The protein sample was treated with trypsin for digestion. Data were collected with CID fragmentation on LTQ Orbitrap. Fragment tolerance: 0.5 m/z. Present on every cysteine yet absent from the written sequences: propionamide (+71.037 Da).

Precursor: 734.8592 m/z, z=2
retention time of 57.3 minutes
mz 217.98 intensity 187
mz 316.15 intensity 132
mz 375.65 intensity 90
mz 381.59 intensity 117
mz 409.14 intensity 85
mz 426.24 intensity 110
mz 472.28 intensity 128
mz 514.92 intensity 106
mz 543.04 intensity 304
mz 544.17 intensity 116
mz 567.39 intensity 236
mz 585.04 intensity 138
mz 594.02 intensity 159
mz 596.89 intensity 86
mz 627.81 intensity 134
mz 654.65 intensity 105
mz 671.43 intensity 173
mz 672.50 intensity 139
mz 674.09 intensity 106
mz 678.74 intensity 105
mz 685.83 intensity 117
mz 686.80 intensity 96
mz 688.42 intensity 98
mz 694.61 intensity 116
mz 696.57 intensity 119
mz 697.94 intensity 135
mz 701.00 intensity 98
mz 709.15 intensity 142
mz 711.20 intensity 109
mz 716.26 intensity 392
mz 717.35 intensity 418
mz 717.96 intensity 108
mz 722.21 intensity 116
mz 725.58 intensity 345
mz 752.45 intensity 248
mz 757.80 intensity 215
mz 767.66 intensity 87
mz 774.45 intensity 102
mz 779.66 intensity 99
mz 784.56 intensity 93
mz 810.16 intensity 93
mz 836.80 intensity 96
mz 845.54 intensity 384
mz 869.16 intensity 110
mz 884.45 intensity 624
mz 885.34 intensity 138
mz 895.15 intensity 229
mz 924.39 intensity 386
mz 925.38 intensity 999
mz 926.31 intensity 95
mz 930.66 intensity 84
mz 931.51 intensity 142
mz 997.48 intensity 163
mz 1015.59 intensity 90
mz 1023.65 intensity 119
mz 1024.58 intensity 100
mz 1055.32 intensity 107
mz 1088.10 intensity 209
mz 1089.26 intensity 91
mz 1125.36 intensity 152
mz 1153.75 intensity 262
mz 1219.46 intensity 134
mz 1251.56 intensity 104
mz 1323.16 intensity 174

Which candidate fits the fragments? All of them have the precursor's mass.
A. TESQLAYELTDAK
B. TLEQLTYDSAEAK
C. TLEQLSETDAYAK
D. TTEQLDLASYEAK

TLEQLSETDAYAK, labeled C.

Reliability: 0.99
Fragment matches: 217.98 y2+, 316.15 a3+, 472.28 b4+, 567.39 y5+ or b5-H2O+, 585.04 b5+, 627.81 y11++, 725.58 parent-H2O++, 884.45 y8+, 997.48 y9+, 1125.36 y10+, 1251.56 b11+